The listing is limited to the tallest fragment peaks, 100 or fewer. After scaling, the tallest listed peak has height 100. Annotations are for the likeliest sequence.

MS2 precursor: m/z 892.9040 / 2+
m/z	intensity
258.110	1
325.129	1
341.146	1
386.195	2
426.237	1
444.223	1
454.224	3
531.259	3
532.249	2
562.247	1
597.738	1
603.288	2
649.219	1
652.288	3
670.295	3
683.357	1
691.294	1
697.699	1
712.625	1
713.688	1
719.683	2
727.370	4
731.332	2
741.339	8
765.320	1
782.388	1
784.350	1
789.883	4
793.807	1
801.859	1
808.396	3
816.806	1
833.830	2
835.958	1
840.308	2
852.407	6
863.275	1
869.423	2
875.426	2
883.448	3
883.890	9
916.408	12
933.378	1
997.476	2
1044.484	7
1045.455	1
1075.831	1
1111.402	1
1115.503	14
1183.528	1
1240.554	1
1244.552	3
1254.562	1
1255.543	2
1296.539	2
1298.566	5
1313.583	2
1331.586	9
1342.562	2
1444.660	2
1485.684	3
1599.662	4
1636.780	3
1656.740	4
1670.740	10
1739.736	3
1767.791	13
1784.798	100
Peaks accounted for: 444.223: y_4; 531.259: y_5; 731.332: y_7; 916.408: y_9; 1044.484: y_10; 1115.503: y_11; 1244.552: y_12; 1331.586: y_13; 1444.660: y_14; 1670.740: y_16; 341.146: b_4; 454.224: b_5; 670.295: b_7; 741.339: b_8; 1183.528: b_12; 1254.562: b_13; 1313.583: y_13-H2O; 652.288: b_7-H2O; 426.237: a_5; 883.890: prec-H2O 2+; 1784.798: prec
Sequence: GGPELSEAQGQEASGPDR
Probability correct: 0.99
Other possibilities: none
Precursor error: -2.1 ppm
Cleavages seen: 11 of 17
Observed mass: 1783.793 Da

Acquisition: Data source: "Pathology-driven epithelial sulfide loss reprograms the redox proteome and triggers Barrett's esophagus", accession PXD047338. Origin (species): Homo sapiens. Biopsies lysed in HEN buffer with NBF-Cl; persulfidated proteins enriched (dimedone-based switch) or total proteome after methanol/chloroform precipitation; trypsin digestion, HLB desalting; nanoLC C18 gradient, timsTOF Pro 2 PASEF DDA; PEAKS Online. Sample conditions: material: esophageal biopsy. Digestion: trypsin. Analysis was carried out on timsTOF Pro 2.